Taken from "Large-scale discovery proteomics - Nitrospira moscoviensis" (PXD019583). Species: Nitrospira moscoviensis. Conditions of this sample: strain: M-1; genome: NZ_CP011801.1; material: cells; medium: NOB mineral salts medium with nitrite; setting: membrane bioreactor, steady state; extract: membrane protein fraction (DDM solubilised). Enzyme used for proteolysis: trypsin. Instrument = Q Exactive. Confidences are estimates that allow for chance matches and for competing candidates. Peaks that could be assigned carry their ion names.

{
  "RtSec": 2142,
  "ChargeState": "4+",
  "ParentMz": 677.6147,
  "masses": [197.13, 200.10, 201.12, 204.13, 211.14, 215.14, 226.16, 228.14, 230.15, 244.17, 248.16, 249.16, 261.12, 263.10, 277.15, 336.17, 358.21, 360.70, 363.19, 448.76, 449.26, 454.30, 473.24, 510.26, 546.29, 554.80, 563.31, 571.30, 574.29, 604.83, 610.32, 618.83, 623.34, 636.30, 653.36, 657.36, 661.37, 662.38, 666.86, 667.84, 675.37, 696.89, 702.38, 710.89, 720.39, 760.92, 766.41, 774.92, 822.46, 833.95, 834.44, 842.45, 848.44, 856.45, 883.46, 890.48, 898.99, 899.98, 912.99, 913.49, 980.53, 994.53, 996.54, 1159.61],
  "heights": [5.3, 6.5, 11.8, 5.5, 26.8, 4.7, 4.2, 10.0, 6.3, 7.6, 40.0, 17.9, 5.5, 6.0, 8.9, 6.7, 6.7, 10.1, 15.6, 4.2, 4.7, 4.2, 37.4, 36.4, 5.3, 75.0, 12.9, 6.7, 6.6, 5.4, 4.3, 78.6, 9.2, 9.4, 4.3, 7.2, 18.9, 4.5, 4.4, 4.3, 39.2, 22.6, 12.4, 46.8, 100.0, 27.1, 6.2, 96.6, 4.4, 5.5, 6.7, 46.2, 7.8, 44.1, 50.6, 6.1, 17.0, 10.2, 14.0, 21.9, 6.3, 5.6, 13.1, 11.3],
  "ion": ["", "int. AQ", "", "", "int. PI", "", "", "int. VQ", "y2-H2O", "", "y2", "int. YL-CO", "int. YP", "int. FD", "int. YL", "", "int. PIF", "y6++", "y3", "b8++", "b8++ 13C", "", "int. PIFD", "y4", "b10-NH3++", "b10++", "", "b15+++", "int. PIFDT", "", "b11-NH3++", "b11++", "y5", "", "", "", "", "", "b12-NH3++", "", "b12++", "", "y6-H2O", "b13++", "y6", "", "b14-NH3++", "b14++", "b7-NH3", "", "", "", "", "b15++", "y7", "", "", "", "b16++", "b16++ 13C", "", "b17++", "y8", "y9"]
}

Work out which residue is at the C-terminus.
Lysine (K).

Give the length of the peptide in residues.
Its length is 23 residues.

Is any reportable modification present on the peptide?
None to report.

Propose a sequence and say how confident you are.
REAVQRVGPDQLAQYLYPIFDTK
Certainty: high
Runners-up: none

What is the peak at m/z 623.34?
m/z: 623.34 | Ion: y5 | Description: the last 5 residues (IFDTK), charge 1+

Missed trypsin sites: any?
The sequence shows 2: after R1 and R6.